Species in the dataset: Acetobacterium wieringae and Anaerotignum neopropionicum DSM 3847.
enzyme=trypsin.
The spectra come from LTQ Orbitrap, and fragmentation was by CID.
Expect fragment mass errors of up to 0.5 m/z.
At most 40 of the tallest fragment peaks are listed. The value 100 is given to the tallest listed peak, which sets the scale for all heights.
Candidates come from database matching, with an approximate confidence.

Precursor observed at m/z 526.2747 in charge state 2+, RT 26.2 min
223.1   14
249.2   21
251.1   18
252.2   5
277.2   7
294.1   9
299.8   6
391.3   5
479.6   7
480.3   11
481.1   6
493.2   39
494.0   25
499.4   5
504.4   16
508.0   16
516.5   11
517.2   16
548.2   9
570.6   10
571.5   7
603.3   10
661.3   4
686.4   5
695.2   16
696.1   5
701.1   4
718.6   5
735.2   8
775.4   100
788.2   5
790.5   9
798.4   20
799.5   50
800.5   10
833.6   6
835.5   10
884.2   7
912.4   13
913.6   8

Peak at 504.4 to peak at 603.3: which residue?
The residue matching the gap of 98.9 is valine (V), residue mass 99.1.

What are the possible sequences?
YIGDVITDR, very high, 99%

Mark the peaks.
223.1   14 [?]
249.2   21 [a2]
251.1   18 [?]
252.2   5 [?]
277.2   7 [b2]
294.1   9 [?]
299.8   6 [?]
391.3   5 [y3]
479.6   7 [?]
480.3   11 [?]
481.1   6 [?]
493.2   39 [?]
494.0   25 [?]
499.4   5 [?]
504.4   16 [y4]
508.0   16 [?]
516.5   11 [?]
517.2   16 [parent-H2O++]
548.2   9 [b5]
570.6   10 [?]
571.5   7 [?]
603.3   10 [y5]
661.3   4 [b6]
686.4   5 [?]
695.2   16 [?]
696.1   5 [?]
701.1   4 [?]
718.6   5 [?]
735.2   8 [?]
775.4   100 [y7]
788.2   5 [?]
790.5   9 [?]
798.4   20 [?]
799.5   50 [?]
800.5   10 [?]
833.6   6 [?]
835.5   10 [?]
884.2   7 [?]
912.4   13 [?]
913.6   8 [?]

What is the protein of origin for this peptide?
FAD-dependent oxidoreductase (LNN31_00715, A0ABY6HF48, Acetobacterium wieringae), residues 48 to 56 (other genes whose proteins hold it: 2).

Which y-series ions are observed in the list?
y3, y4, y5 and y7.

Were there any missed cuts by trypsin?
None were missed.